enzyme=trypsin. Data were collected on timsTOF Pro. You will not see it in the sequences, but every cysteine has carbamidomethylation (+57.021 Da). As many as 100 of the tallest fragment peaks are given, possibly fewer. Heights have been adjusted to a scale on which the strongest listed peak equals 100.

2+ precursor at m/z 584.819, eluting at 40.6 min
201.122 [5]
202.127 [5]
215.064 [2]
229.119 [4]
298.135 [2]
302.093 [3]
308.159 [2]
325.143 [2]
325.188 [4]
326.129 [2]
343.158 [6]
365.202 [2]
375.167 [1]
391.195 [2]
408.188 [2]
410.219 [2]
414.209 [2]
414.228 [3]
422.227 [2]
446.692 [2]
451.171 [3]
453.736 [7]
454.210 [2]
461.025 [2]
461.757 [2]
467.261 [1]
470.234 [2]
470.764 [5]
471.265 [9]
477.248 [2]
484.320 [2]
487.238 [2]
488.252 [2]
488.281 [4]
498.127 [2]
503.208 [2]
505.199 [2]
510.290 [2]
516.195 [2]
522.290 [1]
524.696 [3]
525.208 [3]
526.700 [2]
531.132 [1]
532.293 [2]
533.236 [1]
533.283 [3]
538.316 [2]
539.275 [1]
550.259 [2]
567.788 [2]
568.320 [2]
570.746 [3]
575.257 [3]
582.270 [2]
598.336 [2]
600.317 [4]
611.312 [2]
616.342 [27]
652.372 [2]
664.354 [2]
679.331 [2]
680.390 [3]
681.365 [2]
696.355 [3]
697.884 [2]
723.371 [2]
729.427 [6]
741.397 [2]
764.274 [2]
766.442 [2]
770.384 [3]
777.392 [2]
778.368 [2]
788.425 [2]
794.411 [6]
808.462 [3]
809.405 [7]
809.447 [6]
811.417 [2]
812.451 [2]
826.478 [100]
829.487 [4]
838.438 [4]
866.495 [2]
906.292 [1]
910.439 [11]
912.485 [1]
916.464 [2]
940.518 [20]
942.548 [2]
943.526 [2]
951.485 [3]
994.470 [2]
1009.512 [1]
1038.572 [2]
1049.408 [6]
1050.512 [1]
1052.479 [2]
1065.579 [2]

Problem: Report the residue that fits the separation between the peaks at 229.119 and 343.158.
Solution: Peak-to-peak difference 114.039; matches asparagine (N), residue mass 114.043.

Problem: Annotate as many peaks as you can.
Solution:
a2+ 201.122
b2+ 229.119
internal INP 325.188
b3-NH3+ 326.129
b3+ 343.158
internal IQNN 470.234
y8++ 470.764
y4+ 488.281
y5+ 616.342
b6+ 681.365
y6+ 729.427
b7-H2O+ 777.392
b7-NH3+ 778.368
y7-NH3+ 809.447
y7+ 826.478
y8+ 940.518

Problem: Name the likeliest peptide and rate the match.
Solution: DINPIQNNIK
P(correct): 99%
Lower-ranked matches: none close